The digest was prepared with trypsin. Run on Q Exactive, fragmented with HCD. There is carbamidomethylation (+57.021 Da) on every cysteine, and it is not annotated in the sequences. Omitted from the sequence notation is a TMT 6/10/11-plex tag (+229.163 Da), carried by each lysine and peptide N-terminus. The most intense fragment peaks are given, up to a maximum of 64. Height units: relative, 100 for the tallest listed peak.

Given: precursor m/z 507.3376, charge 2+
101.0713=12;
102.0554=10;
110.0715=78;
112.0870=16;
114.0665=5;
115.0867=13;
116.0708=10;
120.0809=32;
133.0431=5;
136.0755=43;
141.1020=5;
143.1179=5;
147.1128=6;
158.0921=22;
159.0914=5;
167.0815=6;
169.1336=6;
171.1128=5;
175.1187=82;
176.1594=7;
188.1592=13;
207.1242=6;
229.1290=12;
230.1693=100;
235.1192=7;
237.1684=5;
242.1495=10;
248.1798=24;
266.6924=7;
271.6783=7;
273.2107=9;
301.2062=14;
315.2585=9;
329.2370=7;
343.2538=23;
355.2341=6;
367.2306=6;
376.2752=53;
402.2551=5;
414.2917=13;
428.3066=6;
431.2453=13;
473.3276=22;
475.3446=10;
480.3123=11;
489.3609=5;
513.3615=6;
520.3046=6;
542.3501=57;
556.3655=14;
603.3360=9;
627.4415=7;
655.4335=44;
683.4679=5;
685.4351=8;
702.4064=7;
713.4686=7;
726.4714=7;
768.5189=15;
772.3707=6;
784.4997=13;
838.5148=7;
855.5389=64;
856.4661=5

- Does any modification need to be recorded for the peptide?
  None.

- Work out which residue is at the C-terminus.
  Arginine, written R.

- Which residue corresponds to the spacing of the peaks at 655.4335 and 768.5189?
  The interval measures 113.0854 and matches leucine or isoleucine (L/I), residue mass 113.0841.

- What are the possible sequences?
  AIQLIAR
Reliability: highly likely
Other contenders: ALQIIAR (less likely); ALQLLAR (less likely)

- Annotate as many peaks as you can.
  230.1693: cleaved tag, 175.1187: y1+, 542.3501: b3+, 655.4335: b4+, 158.0921: y1-NH3+, 112.0870: imm R-NH3, 768.5189: b5+, 301.2062: b1+, 414.2917: b2+, 101.0713: imm Q, 229.1290: y2-NH3+, 273.2107: a1+, 713.4686: y6+, 627.4415: a4+, 355.2341: int. IQL